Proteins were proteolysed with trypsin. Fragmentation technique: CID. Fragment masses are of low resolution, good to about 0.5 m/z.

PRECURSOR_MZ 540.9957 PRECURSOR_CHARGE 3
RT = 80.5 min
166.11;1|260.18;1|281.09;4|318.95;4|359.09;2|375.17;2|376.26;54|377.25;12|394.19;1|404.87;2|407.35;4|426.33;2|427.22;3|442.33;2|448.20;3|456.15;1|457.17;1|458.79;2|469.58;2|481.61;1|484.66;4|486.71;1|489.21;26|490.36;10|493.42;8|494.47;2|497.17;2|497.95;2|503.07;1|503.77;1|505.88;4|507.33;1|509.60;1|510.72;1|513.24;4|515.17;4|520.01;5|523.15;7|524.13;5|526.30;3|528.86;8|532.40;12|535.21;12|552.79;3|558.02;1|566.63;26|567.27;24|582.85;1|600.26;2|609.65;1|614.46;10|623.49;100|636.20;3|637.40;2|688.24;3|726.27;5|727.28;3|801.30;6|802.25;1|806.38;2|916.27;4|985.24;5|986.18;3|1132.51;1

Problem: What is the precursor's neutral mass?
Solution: It is 1619.965 Da, since (m/z − 1.00728) × 3 gives that value.

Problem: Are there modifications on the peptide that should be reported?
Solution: Yes, modified as follows: a TMT 6/10/11-plex tag on the N-terminus and a TMT 6/10/11-plex tag on K11.

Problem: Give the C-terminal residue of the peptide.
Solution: K = lysine.

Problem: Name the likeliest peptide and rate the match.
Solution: (+229.16)-LNLGVSGDFIK(+229.16), very high, 99%

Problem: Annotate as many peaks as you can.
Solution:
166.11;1 none|260.18;1 none|281.09;4 none|318.95;4 none|359.09;2 y1-NH3|375.17;2 none|376.26;54 y1|377.25;12 y1 iso1|394.19;1 none|404.87;2 y5²⁺|407.35;4 b6²⁺|426.33;2 none|427.22;3 none|442.33;2 none|448.20;3 y6²⁺|456.15;1 none|457.17;1 none|458.79;2 none|469.58;2 none|481.61;1 none|484.66;4 none|486.71;1 none|489.21;26 y2|490.36;10 y2 iso1|493.42;8 b8²⁺|494.47;2 none|497.17;2 none|497.95;2 y7²⁺|503.07;1 none|503.77;1 none|505.88;4 none|507.33;1 none|509.60;1 none|510.72;1 none|513.24;4 none|515.17;4 none|520.01;5 none|523.15;7 none|524.13;5 none|526.30;3 y8²⁺|528.86;8 none|532.40;12 none|535.21;12 p-H2O³⁺|552.79;3 none|558.02;1 none|566.63;26 b9²⁺|567.27;24 none|582.85;1 none|600.26;2 none|609.65;1 none|614.46;10 b10-H2O²⁺|623.49;100 b10²⁺|636.20;3 y3|637.40;2 none|688.24;3 none|726.27;5 b5|727.28;3 b5 iso1|801.30;6 none|802.25;1 none|806.38;2 none|916.27;4 none|985.24;5 b8|986.18;3 b8 iso1|1132.51;1 b9

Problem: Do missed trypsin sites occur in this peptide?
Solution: None.